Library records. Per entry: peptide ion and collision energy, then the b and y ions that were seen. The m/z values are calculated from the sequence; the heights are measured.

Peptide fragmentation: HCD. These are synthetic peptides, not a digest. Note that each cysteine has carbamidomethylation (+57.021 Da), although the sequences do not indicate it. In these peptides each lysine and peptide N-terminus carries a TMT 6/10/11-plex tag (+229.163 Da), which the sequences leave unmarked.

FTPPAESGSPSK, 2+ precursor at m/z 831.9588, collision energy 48
#1 1185.631: 0.02 y10
#2 1088.578: 0.03 y9
#3 991.526: 0.02 y8
#4 920.489: 0.03 y7
#5 872.472: 0.01 b6
#6 791.446: 0.10 y6
#7 743.429: 0.02 b5
#8 704.414: 0.08 y5
#9 647.393: 0.09 y4
#10 560.361: 0.49 y3
#11 478.286: 0.26 b2
#12 463.308: 0.12 y2
#13 377.239: 1.00 b1
#14 376.276: 0.32 y1

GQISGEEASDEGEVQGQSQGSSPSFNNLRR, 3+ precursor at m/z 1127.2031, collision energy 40
#1 1617.744: 0.20 b14
#2 1518.676: 0.23 b13
#3 1389.633: 0.16 b12
#4 1332.612: 0.14 b11
#5 1225.568: 0.10 y23^2
#6 1203.569: 0.50 b10
#7 1146.534: 0.09 y21^2
#8 1089.020: 0.71 y20^2
#9 1088.542: 0.18 b9
#10 1024.499: 0.32 y19^2
#11 1003.543: 0.11 y8
#12 1001.510: 0.45 b8
#13 931.467: 0.33 y17^2
#14 930.473: 0.69 b7
#15 817.903: 0.16 y15^2
#16 801.430: 0.66 b6
#17 725.363: 0.09 y13^2
#18 672.390: 0.27 y5
#19 615.366: 0.45 b4
#20 528.334: 0.64 b3
#21 502.275: 0.25 y8^2
#22 415.250: 1.00 b2
#23 331.220: 0.07 y2
#24 287.192: 0.39 b1
#25 279.677: 0.07 y4^2
#26 175.119: 0.65 y1

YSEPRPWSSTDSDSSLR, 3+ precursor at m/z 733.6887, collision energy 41
#1 1337.597: 0.29 y12
#2 1240.544: 0.10 y11
#3 1054.465: 0.29 y10
#4 1012.974: 0.05 b16^2
#5 967.433: 0.13 y9
#6 956.432: 0.04 b15^2
#7 912.916: 0.05 b14^2
#8 903.916: 0.06 y16^2
#9 880.401: 0.09 y8
#10 869.400: 0.31 b13^2
#11 862.462: 0.02 b5
#12 860.400: 0.04 y15^2
#13 811.886: 0.06 b12^2
#14 795.879: 0.39 y14^2
#15 779.353: 0.10 y7
#16 768.370: 0.28 b11^2
#17 747.353: 0.02 y13^2
#18 710.857: 0.03 b10^2
#19 706.361: 0.06 b4
#20 669.302: 0.03 y12^2
#21 664.326: 0.47 y6
#22 660.333: 0.04 b9^2
#23 616.817: 0.04 b8^2
#24 609.308: 0.83 b3
#25 577.294: 0.04 y5
#26 573.301: 0.03 b7^2
#27 480.266: 0.39 b2
#28 462.267: 1.00 y4
#29 431.735: 0.09 b5^2
#30 393.234: 0.29 b1
#31 375.235: 0.06 y3
#32 288.203: 0.09 y2
#33 175.119: 0.78 y1

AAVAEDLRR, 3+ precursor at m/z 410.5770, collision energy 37
#1 786.419: 0.18 b6
#2 759.411: 0.02 y6
#3 688.374: 0.01 y5
#4 559.331: 0.02 y4
#5 542.350: 0.14 b4
#6 471.313: 0.33 b3
#7 465.262: 0.07 y8^2
#8 444.304: 0.05 y3
#9 429.743: 0.04 y7^2
#10 380.209: 0.04 y6^2
#11 372.244: 0.50 b2
#12 331.220: 0.02 y2
#13 301.207: 0.18 b1
#14 280.169: 0.10 y4^2
#15 222.656: 1.00 y3^2
#16 175.119: 0.51 y1
#17 166.114: 0.02 y2^2

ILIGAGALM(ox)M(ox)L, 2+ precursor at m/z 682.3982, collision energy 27
#1 1085.659: 0.37 b9
#2 938.624: 0.65 b8
#3 908.458: 0.01 y9
#4 825.540: 0.70 b7
#5 795.374: 0.06 y8
#6 754.502: 0.21 b6
#7 738.352: 0.02 y7
#8 697.481: 0.26 b5
#9 667.315: 0.07 y6
#10 626.444: 0.09 b4
#11 610.294: 0.03 y5
#12 569.422: 0.29 b3
#13 539.257: 0.23 y4
#14 456.338: 0.14 b2
#15 426.173: 0.90 y3
#16 343.254: 0.11 b1
#17 279.137: 1.00 y2

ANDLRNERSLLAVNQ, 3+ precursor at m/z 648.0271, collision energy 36
#1 1143.612: 0.02 y10
#2 900.526: 0.02 y8
#3 898.502: 0.06 b14^2
#4 841.481: 0.05 b13^2
#5 821.437: 0.02 y14^2
#6 791.947: 0.10 b12^2
#7 756.428: 0.05 b11^2
#8 706.902: 0.87 y12^2
#9 699.886: 0.01 b10^2
#10 650.360: 0.01 y11^2
#11 643.361: 0.10 b4
#12 530.277: 1.00 b3
#13 521.778: 0.03 b7^2
#14 415.250: 0.04 b2
#15 400.235: 0.02 b5^2
#16 301.207: 0.02 b1
#17 261.119: 0.09 y2
#18 147.076: 0.12 y1